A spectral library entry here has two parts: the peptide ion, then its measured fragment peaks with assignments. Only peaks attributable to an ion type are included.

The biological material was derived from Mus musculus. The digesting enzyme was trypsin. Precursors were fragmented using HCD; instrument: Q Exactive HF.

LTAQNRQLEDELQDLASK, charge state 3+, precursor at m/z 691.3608
* 101.072 -> I=20 = immonium Q
* 102.055 -> I=20 = immonium E
* 129.103 -> I=41 = y1-H2O
* 130.087 -> I=26 = y1-NH3
* 147.113 -> I=43 = y1
* 187.144 -> I=62 = a2
* 197.129 -> I=30 = b2-H2O
* 201.124 -> I=13 = y4-NH3 2+
* 215.139 -> I=46 = b2
* 234.145 -> I=32 = y2
* 268.167 -> I=14 = b3-H2O
* 305.182 -> I=20 = y3
* 418.267 -> I=23 = y4
* 533.296 -> I=13 = y5
* 685.353 -> I=17 = precursor-H2O 3+
* 774.437 -> I=26 = y7
* 812.429 -> I=17 = b7
* 829.922 -> I=24 = y14 2+
* 885.438 -> I=19 = y15-NH3 2+
* 893.951 -> I=29 = y15 2+
* 903.480 -> I=13 = y8
* 920.967 -> I=15 = y16-NH3 2+
* 929.470 -> I=100 = y16 2+
* 971.474 -> I=48 = y17-NH3 2+
* 979.995 -> I=59 = y17 2+
* 1018.513 -> I=28 = y9
ID confidence: secure, 99%

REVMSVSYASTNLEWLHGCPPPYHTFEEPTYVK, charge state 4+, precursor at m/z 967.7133
* 110.072 -> I=56 = immonium H
* 129.103 -> I=19 = y1-H2O
* 130.087 -> I=11 = y1-NH3
* 136.076 -> I=40 = immonium Y
* 147.113 -> I=25 = y1
* 159.092 -> I=19 = immonium W
* 246.181 -> I=11 = y2
* 467.728 -> I=9 = b8-H2O 2+
* 512.250 -> I=15 = b9 2+
* 597.278 -> I=10 = b11-H2O 2+
* 607.347 -> I=16 = y5
* 616.805 -> I=14 = y10-H2O 2+
* 625.809 -> I=20 = y10 2+
* 667.980 -> I=13 = y17 3+
* 702.359 -> I=15 = b6
* 719.858 -> I=15 = b13 2+
* 789.385 -> I=15 = b7
* 843.914 -> I=8 = y14-H2O 2+
* 852.918 -> I=39 = y14 2+
* 865.429 -> I=12 = y7
* 904.427 -> I=10 = y15 2+
* 932.936 -> I=20 = y16 2+
* 952.460 -> I=20 = b8
* 963.212 -> I=45 = precursor-H2O 4+
* 963.457 -> I=94 = precursor-NH3 4+
* 963.707 -> I=100 = precursor-NH3 4+ M+1
* 992.457 -> I=9 = y17-H2O 2+
* 1001.464 -> I=29 = y17 2+
* 1002.483 -> I=28 = b17 2+
* 1012.506 -> I=27 = y8
* 1023.488 -> I=12 = b9
* 1044.815 -> I=9 = b27 3+
* 1082.504 -> I=42 = b19 2+
* 1087.827 -> I=13 = b28 3+
* 1110.542 -> I=11 = b10
* 1113.546 -> I=46 = y9
* 1211.564 -> I=9 = b11
* 1250.598 -> I=12 = y10
* 1309.623 -> I=28 = b23 2+
* 1567.759 -> I=20 = b14
ID confidence: secure, 99%

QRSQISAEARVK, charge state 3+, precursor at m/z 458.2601
* 101.071 -> I=14 = a1
* 102.055 -> I=38 = immonium E
* 129.102 -> I=100 = y1-H2O
* 130.087 -> I=51 = y1-NH3
* 147.113 -> I=75 = y1
* 380.721 -> I=16 = y7 2+
* 473.322 -> I=16 = y4
* 483.237 -> I=23 = b4-NH3
* 500.261 -> I=76 = b4
* 602.357 -> I=34 = y5
* 613.341 -> I=14 = b5
* 673.399 -> I=56 = y6
* 760.432 -> I=63 = y7
ID confidence: secure, 99%